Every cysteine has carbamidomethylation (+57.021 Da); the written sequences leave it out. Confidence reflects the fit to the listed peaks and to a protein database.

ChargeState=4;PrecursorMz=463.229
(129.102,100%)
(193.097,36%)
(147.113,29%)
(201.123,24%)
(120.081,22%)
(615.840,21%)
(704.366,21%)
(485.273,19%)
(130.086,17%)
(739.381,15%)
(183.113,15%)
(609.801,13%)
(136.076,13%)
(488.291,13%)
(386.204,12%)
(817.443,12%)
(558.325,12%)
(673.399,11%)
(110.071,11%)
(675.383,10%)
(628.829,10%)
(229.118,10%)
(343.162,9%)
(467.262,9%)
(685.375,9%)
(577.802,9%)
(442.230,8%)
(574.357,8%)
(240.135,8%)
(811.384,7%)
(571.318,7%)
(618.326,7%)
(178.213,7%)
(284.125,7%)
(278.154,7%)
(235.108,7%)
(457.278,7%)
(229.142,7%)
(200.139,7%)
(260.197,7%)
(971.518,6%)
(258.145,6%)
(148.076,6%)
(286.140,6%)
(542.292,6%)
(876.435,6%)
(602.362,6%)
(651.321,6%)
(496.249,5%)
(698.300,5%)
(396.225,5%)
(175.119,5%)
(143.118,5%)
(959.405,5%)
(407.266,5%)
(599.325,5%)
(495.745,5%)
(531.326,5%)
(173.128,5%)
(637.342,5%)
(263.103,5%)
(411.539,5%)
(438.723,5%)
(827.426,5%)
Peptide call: AKGEVM[Oxidation]DLNHGQM[Oxidation]FLK
Estimated probability: 99%
PTMs: oxidation on M6 and oxidation on M13; Chemical formula: C79H128N22O25S2; Calculated monoisotopic mass: 1848.8862 Da; Explained intensity: 49%; Bond coverage: 10 of 15
Identified fragments:
ion	m/z
Imm-H	110.071
b3-H2O(2+)	120.081
y1-H2O	129.102
y1-NH3	130.086
y1	147.113
b2-NH3	183.113
b2	200.139
b3-NH3	240.135
y2	260.197
int. GEV	286.140
int. DLN	343.162
b4	386.204
y3	407.266
y7(2+)	438.723
a5	457.278
b5-H2O	467.262
b5	485.273
y8(2+)	495.745
y8(2+) 13C	496.249
y10-CH4SO(2+)	577.802
y10(2+)	609.801
y6-CH4SO	675.383
y6	739.381
y7	876.435

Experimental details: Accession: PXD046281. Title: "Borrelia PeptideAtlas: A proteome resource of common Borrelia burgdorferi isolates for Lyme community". Taxonomy: Borreliella burgdorferi.